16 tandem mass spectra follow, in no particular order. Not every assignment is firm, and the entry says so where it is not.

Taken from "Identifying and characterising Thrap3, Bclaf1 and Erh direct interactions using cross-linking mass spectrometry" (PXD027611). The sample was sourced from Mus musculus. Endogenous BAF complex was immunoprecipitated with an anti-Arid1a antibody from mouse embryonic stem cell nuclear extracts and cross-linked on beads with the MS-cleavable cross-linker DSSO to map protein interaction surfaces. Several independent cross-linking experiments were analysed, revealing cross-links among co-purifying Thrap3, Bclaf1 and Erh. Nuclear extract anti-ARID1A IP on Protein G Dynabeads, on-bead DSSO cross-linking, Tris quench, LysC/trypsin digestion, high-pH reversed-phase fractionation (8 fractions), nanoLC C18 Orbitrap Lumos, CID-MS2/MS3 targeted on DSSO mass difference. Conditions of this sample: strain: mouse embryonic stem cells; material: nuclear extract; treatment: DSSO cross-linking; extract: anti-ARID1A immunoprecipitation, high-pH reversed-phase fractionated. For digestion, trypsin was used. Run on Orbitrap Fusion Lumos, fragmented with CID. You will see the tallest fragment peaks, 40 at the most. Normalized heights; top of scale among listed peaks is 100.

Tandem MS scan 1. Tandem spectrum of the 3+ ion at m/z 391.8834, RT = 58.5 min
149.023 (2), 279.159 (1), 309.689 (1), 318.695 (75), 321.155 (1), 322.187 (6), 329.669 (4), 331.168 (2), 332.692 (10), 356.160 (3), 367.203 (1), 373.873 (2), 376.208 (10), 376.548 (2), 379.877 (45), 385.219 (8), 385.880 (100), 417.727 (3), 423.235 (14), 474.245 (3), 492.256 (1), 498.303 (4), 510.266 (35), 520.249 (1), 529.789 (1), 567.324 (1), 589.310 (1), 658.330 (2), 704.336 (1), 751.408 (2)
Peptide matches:
- RIDIS(-h2o)PSTFR - likely
- RIDISPS(-h2o)TFR - unlikely
Same sequence; the site is what is uncertain.
Taxon: Mus musculus
Identified fragments for the first candidate: 322.187 -> y2, 329.669 -> y6-H2O^2+, 332.692 -> b6^2+, 376.208 -> b7^2+, 385.219 -> b3, 385.880 -> precursor-H2O^3+, 417.727 -> b8-H2O^2+, 423.235 -> y3, 492.256 -> y4-H2O, 498.303 -> b4, 510.266 -> y4, 567.324 -> b5, 589.310 -> y5-H2O, 658.330 -> y6-H2O, 751.408 -> b7

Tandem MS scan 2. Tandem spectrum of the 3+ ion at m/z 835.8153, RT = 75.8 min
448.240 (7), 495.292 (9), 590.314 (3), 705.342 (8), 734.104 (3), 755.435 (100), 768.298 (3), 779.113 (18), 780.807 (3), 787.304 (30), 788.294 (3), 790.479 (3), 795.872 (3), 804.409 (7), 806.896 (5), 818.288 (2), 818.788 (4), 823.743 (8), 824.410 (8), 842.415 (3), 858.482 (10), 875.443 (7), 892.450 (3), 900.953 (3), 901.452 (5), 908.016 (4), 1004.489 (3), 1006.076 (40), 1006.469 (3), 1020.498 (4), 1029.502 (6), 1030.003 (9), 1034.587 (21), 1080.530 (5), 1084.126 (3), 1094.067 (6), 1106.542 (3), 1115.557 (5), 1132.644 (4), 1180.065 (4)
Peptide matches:
- VAAPVGPVVPTPTVLPM(ox)GAPVPR(me)PR - unlikely
Identified fragments: 495.292 -> b6, 755.435 -> y22^3+, 779.113 -> y23^3+, 790.479 -> b9, 858.482 -> y16^2+, 908.016 -> y17^2+, 1006.076 -> y19^2+, 1034.587 -> y20^2+, 1084.126 -> y21^2+, 1132.644 -> y22^2+

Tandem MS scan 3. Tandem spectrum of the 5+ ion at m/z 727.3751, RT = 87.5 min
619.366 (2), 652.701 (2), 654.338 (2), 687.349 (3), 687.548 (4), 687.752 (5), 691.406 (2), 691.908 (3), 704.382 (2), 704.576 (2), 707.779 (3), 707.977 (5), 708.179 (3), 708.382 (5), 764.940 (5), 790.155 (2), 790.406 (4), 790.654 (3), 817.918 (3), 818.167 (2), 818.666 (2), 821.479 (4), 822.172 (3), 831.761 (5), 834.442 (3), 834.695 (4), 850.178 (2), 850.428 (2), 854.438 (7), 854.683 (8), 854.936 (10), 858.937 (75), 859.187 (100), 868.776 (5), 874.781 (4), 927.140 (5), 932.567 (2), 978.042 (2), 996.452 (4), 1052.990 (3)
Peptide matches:
- SIFQHIQSAQSQRS(ph)PSELFAQHIVTIVHHVK - possible
- S(ph)IFQHIQSAQSQRSPSELFAQHIVTIVHHVK - unlikely
- SIFQHIQS(ph)AQSQRSPSELFAQHIVTIVHHVK - unlikely
- SIFQHIQSAQS(ph)QRSPSELFAQHIVTIVHHVK - unlikely
Same sequence; the site is what is uncertain.
Taxon: Mus musculus
Identified fragments for the first candidate: 619.366 -> y5, 687.349 -> y29^5+, 687.548 -> y29^5+ isotope, 687.752 -> y29^5+ 2nd isotope, 691.406 -> y12^2+, 691.908 -> y12^2+ isotope, 707.779 -> precursor-H3PO4^5+, 707.977 -> precursor-H3PO4^5+ isotope, 708.179 -> precursor-H3PO4^5+ 2nd isotope, 708.382 -> b6-H2O, 764.940 -> y13^2+, 821.479 -> y14^2+, 831.761 -> y21^3+, 927.140 -> y24^3+, 932.567 -> y8, 978.042 -> y17^2+, 996.452 -> b17^2+, 1052.990 -> b18^2+

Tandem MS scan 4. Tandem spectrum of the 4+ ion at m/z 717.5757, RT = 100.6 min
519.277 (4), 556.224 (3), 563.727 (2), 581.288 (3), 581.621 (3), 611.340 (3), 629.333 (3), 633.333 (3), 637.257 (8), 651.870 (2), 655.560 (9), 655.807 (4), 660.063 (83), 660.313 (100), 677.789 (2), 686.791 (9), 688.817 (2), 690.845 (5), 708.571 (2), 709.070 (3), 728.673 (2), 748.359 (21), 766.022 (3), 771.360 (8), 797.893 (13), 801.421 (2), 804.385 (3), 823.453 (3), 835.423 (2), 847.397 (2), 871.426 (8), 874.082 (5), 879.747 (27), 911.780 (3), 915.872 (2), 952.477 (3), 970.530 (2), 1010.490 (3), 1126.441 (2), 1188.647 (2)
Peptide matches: unassigned

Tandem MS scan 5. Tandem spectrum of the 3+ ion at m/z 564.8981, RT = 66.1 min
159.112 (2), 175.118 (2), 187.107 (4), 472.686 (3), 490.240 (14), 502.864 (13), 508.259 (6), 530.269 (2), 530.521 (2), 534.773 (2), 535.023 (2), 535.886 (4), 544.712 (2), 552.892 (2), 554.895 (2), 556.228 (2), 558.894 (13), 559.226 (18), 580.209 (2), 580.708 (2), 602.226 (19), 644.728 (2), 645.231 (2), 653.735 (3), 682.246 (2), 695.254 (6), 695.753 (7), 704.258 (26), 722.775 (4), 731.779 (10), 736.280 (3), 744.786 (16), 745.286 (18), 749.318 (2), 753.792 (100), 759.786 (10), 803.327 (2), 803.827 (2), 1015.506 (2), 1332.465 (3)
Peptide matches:
- SVVTEEFNGSDWER and a calcium ion in place of two protons (+37.947 Da), position not fixed by the fragments - probable
Taxon: Mus musculus
Identified fragments: 159.112 -> a2, 175.118 -> y1, 187.107 -> b2, 490.240 -> y3, 502.864 -> y12^3+, 535.886 -> y13^3+, 558.894 -> precursor-H2O^3+, 559.226 -> precursor-NH3^3+, 580.209 -> y9-H2O^2+, 580.708 -> y9-H2O^2+ isotope, 644.728 -> y10-H2O^2+, 645.231 -> y10-H2O^2+ isotope, 653.735 -> y10^2+, 695.254 -> y11-H2O^2+, 695.753 -> y11-H2O^2+ isotope, 704.258 -> y11^2+, 744.786 -> y12-H2O^2+, 745.286 -> y12-NH3^2+, 749.318 -> y6, 753.792 -> y12^2+, 803.327 -> y13^2+, 803.827 -> y13^2+ isotope

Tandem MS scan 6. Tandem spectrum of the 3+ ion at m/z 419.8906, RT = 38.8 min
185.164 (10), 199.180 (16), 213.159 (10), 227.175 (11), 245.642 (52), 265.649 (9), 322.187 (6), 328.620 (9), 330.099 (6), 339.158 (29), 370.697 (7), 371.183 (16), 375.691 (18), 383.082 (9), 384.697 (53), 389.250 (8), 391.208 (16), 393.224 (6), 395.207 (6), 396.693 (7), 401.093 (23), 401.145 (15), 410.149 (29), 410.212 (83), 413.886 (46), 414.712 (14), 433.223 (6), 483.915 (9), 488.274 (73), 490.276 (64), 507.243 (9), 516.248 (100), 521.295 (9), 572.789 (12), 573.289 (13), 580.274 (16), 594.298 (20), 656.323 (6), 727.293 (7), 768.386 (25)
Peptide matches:
- LLTHSSEPAFR - confident
Mods: none
Calculated monoisotopic mass: 1256.6513 Da
Intensity explained: 50%
Taxon: Mus musculus
Identified fragments: 199.180 -> a2, 227.175 -> b2, 245.642 -> y4^2+, 322.187 -> y2, 375.691 -> b7-H2O^2+, 384.697 -> b7^2+, 393.224 -> y3, 413.886 -> precursor-H2O^3+, 433.223 -> b8^2+, 490.276 -> y4, 507.243 -> y9-H2O^2+, 516.248 -> y9^2+, 572.789 -> y10^2+, 573.289 -> y10^2+ isotope, 768.386 -> b7

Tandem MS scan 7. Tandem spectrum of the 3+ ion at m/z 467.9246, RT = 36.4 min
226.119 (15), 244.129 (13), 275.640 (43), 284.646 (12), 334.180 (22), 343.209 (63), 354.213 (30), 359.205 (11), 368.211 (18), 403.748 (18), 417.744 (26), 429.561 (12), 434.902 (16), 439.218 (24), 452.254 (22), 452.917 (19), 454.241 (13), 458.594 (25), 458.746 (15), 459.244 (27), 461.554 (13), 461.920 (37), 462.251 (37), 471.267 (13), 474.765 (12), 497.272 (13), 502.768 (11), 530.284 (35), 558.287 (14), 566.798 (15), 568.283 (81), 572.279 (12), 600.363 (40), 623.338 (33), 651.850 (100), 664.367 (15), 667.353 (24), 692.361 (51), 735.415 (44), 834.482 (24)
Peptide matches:
- VGIQHSLVN(-nh3)QPAR - likely
- VGIQHSLVNQ(-nh3)PAR - unlikely
Same sequence; the site is what is uncertain.
Identified fragments for the first candidate: 226.119 -> int. QP, 284.646 -> y5^2+, 334.180 -> y6^2+, 343.209 -> y3, 359.205 -> b7-H2O^2+, 368.211 -> b7^2+, 417.744 -> b8^2+, 434.902 -> y12^3+, 454.241 -> y4-NH3, 461.920 -> precursor-H2O^3+, 462.251 -> precursor-NH3^3+, 471.267 -> y4, 502.768 -> y9^2+, 530.284 -> b10^2+, 558.287 -> y10-NH3^2+, 566.798 -> y10^2+, 568.283 -> y5, 623.338 -> y11^2+, 651.850 -> y12^2+, 667.353 -> y6, 735.415 -> b7, 834.482 -> b8

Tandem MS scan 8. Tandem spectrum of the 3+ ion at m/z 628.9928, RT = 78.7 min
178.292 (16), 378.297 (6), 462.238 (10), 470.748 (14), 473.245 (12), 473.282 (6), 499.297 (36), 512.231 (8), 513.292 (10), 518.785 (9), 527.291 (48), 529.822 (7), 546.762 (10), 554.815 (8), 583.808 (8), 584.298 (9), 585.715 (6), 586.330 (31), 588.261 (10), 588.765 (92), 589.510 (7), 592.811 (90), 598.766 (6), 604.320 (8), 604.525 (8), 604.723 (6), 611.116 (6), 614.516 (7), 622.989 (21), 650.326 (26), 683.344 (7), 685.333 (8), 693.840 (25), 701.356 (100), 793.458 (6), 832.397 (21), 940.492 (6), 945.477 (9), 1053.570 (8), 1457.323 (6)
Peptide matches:
- ITHQSLLM(ox)LMDSPLNR - probable
Mods: oxidation on M8
Calculated monoisotopic mass: 1883.9597 Da
Intensity explained: 67%
Taxon: Mus musculus
Identified fragments: 470.748 -> b8^2+, 473.245 -> y8^2+, 499.297 -> y4, 527.291 -> b9^2+, 546.762 -> y9^2+, 583.808 -> b10-H2O^2+, 584.298 -> b10-NH3^2+, 586.330 -> y5, 592.811 -> b10^2+, 622.989 -> precursor-H2O^3+, 650.326 -> b11^2+, 683.344 -> y6-H2O, 685.333 -> b12-NH3^2+, 693.840 -> b12^2+, 701.356 -> y6, 793.458 -> b7, 832.397 -> y7, 940.492 -> b8, 945.477 -> y8, 1053.570 -> b9

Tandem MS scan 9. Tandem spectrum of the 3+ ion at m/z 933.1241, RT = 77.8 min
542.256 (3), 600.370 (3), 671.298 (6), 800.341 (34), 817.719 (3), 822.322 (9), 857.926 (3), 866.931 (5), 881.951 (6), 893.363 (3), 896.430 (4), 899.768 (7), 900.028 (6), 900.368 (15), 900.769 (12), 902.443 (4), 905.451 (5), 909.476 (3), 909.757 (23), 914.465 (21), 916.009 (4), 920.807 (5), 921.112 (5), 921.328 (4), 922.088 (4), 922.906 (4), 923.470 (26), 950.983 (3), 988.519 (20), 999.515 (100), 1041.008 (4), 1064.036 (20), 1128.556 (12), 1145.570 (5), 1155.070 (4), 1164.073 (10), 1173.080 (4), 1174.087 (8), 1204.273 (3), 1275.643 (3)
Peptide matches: no reliable match

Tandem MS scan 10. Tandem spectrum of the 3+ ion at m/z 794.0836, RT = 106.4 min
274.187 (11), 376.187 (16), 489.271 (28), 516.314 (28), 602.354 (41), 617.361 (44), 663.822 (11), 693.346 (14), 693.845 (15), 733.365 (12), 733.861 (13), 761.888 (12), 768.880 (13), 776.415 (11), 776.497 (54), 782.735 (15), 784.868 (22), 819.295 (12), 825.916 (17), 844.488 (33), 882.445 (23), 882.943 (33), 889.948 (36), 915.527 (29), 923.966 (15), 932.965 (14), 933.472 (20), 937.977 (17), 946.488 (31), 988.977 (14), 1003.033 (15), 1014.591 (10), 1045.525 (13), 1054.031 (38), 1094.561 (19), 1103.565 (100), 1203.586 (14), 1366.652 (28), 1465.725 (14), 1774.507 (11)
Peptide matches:
- (fo)-LAYLLQQTDEYVANLTELVR - likely
Identified fragments: 274.187 -> y2, 376.187 -> b3, 489.271 -> b4, 516.314 -> y4, 602.354 -> b5, 617.361 -> y5, 761.888 -> y13^2+, 825.916 -> y14^2+, 844.488 -> y7, 889.948 -> y15^2+, 915.527 -> y8, 937.977 -> y16-NH3^2+, 946.488 -> y16^2+, 1003.033 -> y17^2+, 1014.591 -> y9, 1203.586 -> b10, 1366.652 -> b11, 1465.725 -> b12

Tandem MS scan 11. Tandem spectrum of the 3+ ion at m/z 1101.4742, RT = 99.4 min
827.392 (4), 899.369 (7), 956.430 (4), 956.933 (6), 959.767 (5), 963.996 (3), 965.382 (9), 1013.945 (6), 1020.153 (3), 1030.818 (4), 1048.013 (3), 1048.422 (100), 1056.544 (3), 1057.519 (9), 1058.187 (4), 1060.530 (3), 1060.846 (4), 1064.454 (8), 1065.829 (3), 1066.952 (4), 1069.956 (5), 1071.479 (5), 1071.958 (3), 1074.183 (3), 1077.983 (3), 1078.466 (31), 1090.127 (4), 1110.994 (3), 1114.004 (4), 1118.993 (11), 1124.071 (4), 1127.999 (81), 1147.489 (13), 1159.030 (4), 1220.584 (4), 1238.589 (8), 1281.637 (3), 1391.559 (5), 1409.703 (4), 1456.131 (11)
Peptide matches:
- AFLQAILEHEEQDEEEDEVPDDETVNQM - probable
Mods: none
Calculated monoisotopic mass: 3301.4092 Da
Intensity explained: 72%
Taxon: Mus musculus
Identified fragments: 827.392 -> b14^2+, 956.430 -> b16^2+, 956.933 -> b16^2+ isotope, 1013.945 -> b17^2+, 1048.422 -> y9, 1069.956 -> b18-NH3^2+, 1078.466 -> b18^2+, 1118.993 -> b19-H2O^2+, 1127.999 -> b19^2+, 1147.489 -> y10, 1281.637 -> b11, 1391.559 -> y12, 1409.703 -> b12, 1456.131 -> b25^2+

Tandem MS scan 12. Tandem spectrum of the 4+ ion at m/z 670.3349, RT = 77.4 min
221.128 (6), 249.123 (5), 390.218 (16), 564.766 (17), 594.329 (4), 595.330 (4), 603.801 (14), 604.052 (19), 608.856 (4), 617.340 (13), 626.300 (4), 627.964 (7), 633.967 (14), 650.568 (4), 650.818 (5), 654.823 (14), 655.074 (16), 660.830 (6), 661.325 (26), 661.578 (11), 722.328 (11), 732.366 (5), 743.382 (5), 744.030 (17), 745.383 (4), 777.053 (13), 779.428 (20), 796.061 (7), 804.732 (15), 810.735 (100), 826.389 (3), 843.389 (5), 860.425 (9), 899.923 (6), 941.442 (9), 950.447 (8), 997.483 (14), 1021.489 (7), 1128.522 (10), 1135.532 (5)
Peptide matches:
- TFTVTEKPEVIDASELTPAVTTYK with a potassium ion in place of a proton (+37.956 Da); the site is not settled - possible
Identified fragments: 221.128 -> a2, 249.123 -> b2, 390.218 -> y7^2+, 744.030 -> y20^3+, 777.053 -> y21^3+, 779.428 -> y7, 810.735 -> y22^3+, 843.389 -> b15^2+, 899.923 -> b16^2+, 941.442 -> b17-H2O^2+, 950.447 -> b17^2+

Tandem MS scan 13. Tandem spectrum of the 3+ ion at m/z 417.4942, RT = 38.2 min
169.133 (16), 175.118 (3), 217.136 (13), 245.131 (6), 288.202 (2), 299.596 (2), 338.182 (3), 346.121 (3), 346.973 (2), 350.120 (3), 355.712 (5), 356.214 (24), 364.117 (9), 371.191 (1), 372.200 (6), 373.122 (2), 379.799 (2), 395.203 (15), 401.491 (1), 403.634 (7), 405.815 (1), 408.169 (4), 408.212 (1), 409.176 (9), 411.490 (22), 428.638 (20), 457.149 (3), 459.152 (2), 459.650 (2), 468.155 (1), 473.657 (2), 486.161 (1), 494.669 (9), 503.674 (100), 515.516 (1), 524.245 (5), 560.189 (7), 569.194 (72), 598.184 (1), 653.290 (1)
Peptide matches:
- LMAEDEEGYR with a calcium ion in place of two protons (+37.947 Da); the site is not settled - probable
Identified fragments: 175.118 -> y1, 217.136 -> a2, 245.131 -> b2, 338.182 -> y2, 379.799 -> y9^3+, 395.203 -> y3, 403.634 -> y6^2+, 411.490 -> precursor-H2O^3+, 459.152 -> y7-H2O^2+, 459.650 -> y7-H2O^2+ isotope, 468.155 -> y7^2+, 494.669 -> y8-H2O^2+, 503.674 -> y8^2+, 524.245 -> y4, 560.189 -> y9-H2O^2+, 569.194 -> y9^2+, 598.184 -> b5, 653.290 -> y5

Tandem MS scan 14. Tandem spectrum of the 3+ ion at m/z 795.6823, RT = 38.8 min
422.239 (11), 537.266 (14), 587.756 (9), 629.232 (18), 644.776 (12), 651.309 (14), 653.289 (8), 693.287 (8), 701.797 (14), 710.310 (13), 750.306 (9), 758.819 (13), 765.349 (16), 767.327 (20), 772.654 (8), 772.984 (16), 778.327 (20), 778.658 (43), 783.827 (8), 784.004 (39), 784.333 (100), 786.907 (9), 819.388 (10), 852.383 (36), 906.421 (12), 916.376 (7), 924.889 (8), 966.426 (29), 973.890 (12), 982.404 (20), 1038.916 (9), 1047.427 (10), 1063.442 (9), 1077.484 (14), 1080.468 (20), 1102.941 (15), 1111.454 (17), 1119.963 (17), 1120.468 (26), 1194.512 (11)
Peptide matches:
- GWGR(me2)GNYSGNNNNNSNNDFQK - likely
Identified fragments: 422.239 -> y3, 537.266 -> y4, 587.756 -> b11-NH3^2+, 644.776 -> b12-NH3^2+, 651.309 -> y5, 653.289 -> b12^2+, 701.797 -> b13-NH3^2+, 710.310 -> b13^2+, 758.819 -> b14-NH3^2+, 765.349 -> y6, 767.327 -> b14^2+, 783.827 -> y14^2+, 819.388 -> b7, 852.383 -> y7, 906.421 -> b8, 916.376 -> b17-NH3^2+, 924.889 -> b17^2+, 966.426 -> y8, 973.890 -> b18-NH3^2+, 982.404 -> b18^2+, 1047.427 -> b19-NH3^2+, 1063.442 -> y9-NH3, 1077.484 -> b10, 1080.468 -> y9, 1111.454 -> b20-NH3^2+, 1119.963 -> b20^2+, 1120.468 -> b20^2+ isotope, 1194.512 -> y10

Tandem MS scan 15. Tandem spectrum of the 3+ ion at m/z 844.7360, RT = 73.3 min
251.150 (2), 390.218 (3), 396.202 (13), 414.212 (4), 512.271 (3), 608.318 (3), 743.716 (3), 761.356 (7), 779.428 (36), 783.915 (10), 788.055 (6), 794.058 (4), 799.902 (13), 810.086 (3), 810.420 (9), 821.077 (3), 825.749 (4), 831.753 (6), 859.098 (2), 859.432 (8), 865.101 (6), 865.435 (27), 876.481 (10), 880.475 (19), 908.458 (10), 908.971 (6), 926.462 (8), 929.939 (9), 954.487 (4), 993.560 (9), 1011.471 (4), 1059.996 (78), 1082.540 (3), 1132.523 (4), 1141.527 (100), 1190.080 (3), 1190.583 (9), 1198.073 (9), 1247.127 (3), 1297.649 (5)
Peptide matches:
- HIYPYPSSQEDEEWLRPVMR - probable
Mods: none
Calculated monoisotopic mass: 2531.1903 Da
Intensity explained: 49%
Taxon: Mus musculus
Identified fragments: 251.150 -> b2, 396.202 -> b3-H2O, 414.212 -> b3, 608.318 -> y9^2+, 761.356 -> y18^3+, 929.939 -> y15^2+, 1011.471 -> y16^2+, 1059.996 -> y17^2+, 1132.523 -> y18-H2O^2+, 1141.527 -> y18^2+, 1198.073 -> y19^2+

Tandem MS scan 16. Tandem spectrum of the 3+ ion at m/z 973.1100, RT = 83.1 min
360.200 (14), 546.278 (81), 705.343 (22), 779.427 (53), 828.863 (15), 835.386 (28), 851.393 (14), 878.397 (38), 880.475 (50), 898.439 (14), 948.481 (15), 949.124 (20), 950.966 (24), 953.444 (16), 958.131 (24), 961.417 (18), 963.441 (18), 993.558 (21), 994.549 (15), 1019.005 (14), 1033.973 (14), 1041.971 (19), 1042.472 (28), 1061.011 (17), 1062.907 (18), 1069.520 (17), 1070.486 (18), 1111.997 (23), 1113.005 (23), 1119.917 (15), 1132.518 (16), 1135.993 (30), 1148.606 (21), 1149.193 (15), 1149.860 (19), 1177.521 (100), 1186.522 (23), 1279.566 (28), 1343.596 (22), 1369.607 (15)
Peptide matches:
- NMPPQMM(ox)GGPIQASAEVAQQGTMWQGR - unlikely
- NMPPQM(ox)MGGPIQASAEVAQQGTMWQGR - unlikely
- NM(ox)PPQMMGGPIQASAEVAQQGTMWQGR - unlikely
Same sequence; the site is what is uncertain.
Identified fragments for the first candidate: 360.200 -> y3, 546.278 -> y4, 835.386 -> y7, 963.441 -> y8, 1279.566 -> y24-NH3^2+, 1369.607 -> b13